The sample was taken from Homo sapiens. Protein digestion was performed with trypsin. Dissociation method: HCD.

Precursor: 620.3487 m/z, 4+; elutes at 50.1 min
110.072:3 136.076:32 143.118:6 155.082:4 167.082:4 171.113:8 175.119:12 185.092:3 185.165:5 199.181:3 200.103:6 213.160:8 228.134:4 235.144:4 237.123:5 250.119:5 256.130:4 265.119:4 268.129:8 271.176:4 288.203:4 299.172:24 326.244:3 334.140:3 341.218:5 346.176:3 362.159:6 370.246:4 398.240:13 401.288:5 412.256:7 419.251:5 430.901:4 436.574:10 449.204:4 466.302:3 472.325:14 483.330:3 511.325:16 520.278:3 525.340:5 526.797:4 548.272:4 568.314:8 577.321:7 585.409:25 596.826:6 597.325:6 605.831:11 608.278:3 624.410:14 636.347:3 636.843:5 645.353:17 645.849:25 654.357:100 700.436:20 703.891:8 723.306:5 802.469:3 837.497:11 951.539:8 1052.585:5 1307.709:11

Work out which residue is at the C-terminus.
That is arginine (R).

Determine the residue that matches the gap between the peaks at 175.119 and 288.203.
The distance between the peaks is 113.084, which fits the residue mass of leucine or isoleucine (L/I), 113.084.

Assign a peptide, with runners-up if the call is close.
VAQVIIPSTYVPGTTNHDIALLR (99%)

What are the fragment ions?
| m/z | ion |
|---|---|
| 175.119 | y1+ |
| 288.203 | y2+ |
| 401.288 | y3+ |
| 472.325 | y4+ |
| 585.409 | y5+ |
| 700.436 | y6+ |
| 837.497 | y7+ |
| 419.251 | y7++ |
| 951.539 | y8+ |
| 1052.585 | y9+ |
| 526.797 | y9++ |
| 577.321 | y10++ |
| 605.831 | y11++ |
| 1307.709 | y12+ |
| 654.357 | y12++ |
| 436.574 | y12+++ |
| 703.891 | y13++ |
| 171.113 | b2+ |
| 299.172 | b3+ |
| 398.240 | b4+ |
| 511.325 | b5+ |
| 624.410 | b6+ |
| 568.314 | y10-H2O++ |
| 596.826 | y11-H2O++ |
| 645.353 | y12-H2O++ |
| 645.849 | y12-NH3++ |
| 143.118 | a2+ |
| 271.176 | a3+ |
| 370.246 | a4+ |
| 483.330 | a5+ |
| 155.082 | internal PG |
| 167.082 | internal PS-H2O |
| 185.092 | internal PS |
| 185.165 | internal VI-CO |
| 200.103 | internal AQ |
| 213.160 | internal VI |
| 228.134 | internal QV |
| 237.123 | internal TY-CO |
| 256.130 | internal PGT |
| 265.119 | internal TY |
| 326.244 | internal VII |
| 341.218 | internal QVI |
| 412.256 | internal AQVI |
| 449.204 | internal PSTY |
| 548.272 | internal PSTYV |
| 608.278 | internal PGTTNH |
| 110.072 | imm H |
| 136.076 | imm Y |
| 597.325 | y11-H2O++ M+1 |